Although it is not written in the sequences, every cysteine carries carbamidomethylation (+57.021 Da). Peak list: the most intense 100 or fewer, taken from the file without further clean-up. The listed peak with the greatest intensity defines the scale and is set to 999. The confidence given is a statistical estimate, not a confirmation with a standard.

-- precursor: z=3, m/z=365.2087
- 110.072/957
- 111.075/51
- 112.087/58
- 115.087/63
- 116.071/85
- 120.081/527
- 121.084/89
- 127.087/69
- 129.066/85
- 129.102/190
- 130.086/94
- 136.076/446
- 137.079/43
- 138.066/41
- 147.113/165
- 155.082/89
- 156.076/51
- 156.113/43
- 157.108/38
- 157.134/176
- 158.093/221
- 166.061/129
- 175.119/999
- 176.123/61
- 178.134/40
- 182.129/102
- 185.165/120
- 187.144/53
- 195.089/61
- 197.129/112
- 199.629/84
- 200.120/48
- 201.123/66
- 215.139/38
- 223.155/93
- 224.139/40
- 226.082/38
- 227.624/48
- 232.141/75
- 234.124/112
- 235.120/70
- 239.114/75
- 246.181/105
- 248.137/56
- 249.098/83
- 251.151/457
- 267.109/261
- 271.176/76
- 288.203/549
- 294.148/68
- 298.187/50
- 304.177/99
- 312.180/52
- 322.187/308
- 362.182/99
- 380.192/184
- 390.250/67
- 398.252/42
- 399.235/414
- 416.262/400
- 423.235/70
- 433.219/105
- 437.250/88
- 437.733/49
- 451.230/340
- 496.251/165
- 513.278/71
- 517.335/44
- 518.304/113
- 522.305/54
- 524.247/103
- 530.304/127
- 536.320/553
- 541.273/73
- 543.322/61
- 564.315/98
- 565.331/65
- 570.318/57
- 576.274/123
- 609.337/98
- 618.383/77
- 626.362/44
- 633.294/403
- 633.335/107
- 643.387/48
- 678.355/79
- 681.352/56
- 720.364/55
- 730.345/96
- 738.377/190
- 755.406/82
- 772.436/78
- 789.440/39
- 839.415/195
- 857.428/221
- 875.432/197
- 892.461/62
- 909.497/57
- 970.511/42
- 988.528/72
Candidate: ALHELNQLR (confidence 99%)
Chemical formula: C47H80N16O14
Error: +0.3 ppm
Bonds covered: 7 of 8
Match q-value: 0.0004
Observed mass: 1092.604 Da
Annotated peaks:
* 175.119 = y1
* 288.203 = y2
* 416.262 = y3
* 530.304 = y4
* 643.387 = y5
* 772.436 = y6
* 909.497 = y7
* 322.187 = b3
* 451.230 = b4
* 564.315 = b5
* 678.355 = b6
* 157.108 = y1-H2O
* 158.093 = y1-NH3
* 271.176 = y2-NH3
* 398.252 = y3-H2O
* 399.235 = y3-NH3
* 200.120 = y3-NH3 2+
* 513.278 = y4-NH3
* 626.362 = y5-NH3
* 755.406 = y6-NH3
* 892.461 = y7-NH3
* 304.177 = b3-H2O
* 433.219 = b4-H2O
* 157.134 = a2
* 423.235 = a4
* 536.320 = a5
* 362.182 = int. LHE-H2O
* 380.192 = int. LHE
* 110.072 = H immonium
* 112.087 = R-NH3 immonium
* 111.075 = H immonium iso1
* 176.123 = y1 iso1

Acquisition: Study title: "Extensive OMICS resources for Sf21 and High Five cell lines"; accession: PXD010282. Organisms in this study: Spodoptera frugiperda and Trichoplusia ni. Sample conditions: strain: Sf21; material: cells; extract: tryptic peptides, high pH reversed-phase prefractionated; method: MaxQuant Andromeda peak list, HCD FTMS. For digestion, trypsin was used. Fragments with a clear isotope pattern were recalculated as singly charged ions.